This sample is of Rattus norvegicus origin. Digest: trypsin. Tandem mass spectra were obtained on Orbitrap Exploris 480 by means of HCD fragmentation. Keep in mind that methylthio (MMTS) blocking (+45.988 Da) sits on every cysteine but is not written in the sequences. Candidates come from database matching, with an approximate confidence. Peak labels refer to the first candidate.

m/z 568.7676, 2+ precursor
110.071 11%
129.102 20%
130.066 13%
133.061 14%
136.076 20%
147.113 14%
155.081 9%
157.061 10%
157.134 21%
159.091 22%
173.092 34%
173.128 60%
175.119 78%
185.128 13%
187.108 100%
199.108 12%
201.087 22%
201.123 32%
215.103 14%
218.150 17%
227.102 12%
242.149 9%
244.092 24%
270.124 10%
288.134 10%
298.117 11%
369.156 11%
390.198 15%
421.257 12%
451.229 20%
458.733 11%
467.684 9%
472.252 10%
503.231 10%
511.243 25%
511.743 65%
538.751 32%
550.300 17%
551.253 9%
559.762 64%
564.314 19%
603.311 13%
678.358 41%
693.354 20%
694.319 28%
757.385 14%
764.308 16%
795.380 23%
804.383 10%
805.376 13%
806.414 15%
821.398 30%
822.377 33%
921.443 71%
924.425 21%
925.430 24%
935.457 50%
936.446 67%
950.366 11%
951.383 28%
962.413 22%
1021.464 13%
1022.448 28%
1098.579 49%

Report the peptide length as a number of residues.
9 residues long.

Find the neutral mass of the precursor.
1135.521 Da, obtained as 2 × (m/z − 1.00728).

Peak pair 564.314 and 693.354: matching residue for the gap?
Spacing 129.040 -> glutamate (E), residue mass 129.043.

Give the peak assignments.
175.119: y1 +R
451.229: y3 +FE
564.314: y4 +L
693.354: y5 +E
936.446: y7 +DQ
201.087: b2 +AE
962.413: b8
804.383: y6-NH3
173.092: a2
559.762: prec-H2O++

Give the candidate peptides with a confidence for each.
{"AEDQELFER": "confident"}